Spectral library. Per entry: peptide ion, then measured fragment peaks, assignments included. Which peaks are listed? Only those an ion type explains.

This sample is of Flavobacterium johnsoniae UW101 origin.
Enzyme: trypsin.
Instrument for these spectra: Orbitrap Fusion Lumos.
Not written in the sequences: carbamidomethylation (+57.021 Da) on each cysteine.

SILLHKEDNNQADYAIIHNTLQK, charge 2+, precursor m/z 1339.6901
[
(173.128, 29) a2,
(201.122, 57) b2,
(251.149, 21) internal-LH,
(252.109, 23) internal-HN,
(266.160, 78) internal-HK,
(314.207, 98) b3,
(427.289, 25) b4,
(466.239, 29) internal-IHNT,
(489.301, 30) y4,
(510.230, 18) internal-HKED,
(536.353, 48) a5,
(546.338, 17) b5-H2O,
(564.348, 54) b5,
(603.344, 71) y5,
(692.443, 48) b6,
(723.379, 30) y6-NH3,
(740.402, 100) y6,
(803.472, 19) b7-H2O,
(821.484, 27) b7,
(853.485, 69) y7,
(936.510, 44) b8,
(1037.606, 17) y9,
(1126.555, 21) y19++,
(1127.055, 32) y19++ M+1,
(1137.066, 19) b20-H2O++,
(1200.668, 52) y10,
(1331.184, 23) prec-NH3++,
(1478.704, 39) b13,
(1712.811, 20) b15
]
Probability: 99%